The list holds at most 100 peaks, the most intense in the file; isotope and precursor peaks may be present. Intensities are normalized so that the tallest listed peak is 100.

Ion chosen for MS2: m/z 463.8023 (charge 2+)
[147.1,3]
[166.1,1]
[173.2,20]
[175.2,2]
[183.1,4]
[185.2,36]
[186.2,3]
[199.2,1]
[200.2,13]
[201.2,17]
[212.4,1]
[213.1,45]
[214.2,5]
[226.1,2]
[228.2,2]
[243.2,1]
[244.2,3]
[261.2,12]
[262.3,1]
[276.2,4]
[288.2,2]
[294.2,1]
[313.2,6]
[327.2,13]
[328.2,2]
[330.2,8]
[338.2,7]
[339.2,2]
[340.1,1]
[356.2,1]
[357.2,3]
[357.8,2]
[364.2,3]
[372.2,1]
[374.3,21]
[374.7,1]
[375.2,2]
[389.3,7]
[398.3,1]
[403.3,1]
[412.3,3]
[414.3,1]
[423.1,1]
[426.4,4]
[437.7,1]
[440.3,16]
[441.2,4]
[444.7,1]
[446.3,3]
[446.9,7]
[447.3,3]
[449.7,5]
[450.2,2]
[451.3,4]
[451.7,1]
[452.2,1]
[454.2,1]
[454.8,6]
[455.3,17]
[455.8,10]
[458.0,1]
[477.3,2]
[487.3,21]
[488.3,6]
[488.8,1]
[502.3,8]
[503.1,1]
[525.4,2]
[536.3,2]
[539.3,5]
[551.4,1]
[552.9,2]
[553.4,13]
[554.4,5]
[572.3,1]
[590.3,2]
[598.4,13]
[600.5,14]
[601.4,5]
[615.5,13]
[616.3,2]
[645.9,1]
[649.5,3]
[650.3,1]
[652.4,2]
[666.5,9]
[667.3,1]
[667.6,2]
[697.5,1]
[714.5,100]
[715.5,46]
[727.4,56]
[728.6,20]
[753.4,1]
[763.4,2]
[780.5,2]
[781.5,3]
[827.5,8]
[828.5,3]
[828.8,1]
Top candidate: VLNLLLNK (99%)
Mods: none
Molecular formula: C43H79N11O11
Precursor error: -6.5 ppm
Share of listed intensity explained: 56%
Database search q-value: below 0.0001
Measured neutral mass: 925.590 Da
Residues whose order the peaks leave open: none
Peak annotations: 147.1: y1; 185.2: a2; 213.1: b2; 261.2: y2; 327.2: b3; 357.2: y3-NH3; 374.3: y3; 412.3: a4; 440.3: b4; 441.2: b4 isotope; 454.8: precursor-H2O++; 455.8: precursor-NH3++; 487.3: y4; 488.3: y4 isotope; 536.3: b5-NH3; 553.4: b5; 554.4: b5 isotope; 600.5: y5; 601.4: y5 isotope; 649.5: b6-NH3; 650.3: b6-NH3 isotope; 666.5: b6; 667.3: b6 isotope; 714.5: y6; 715.5: y6 isotope; 763.4: b7-NH3; 780.5: b7; 827.5: y7; 828.5: y7 isotope

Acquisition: The sample is from Prymnesium parvum. Experimental condition: strain: 12B1; material: lyophilized cell pellet; extract: tryptic peptides (urea/SDS lysate). The digesting enzyme was trypsin. Spectra were recorded on Orbitrap Fusion using CID fragmentation. Low-resolution MS/MS; allow 0.5 m/z on fragment masses.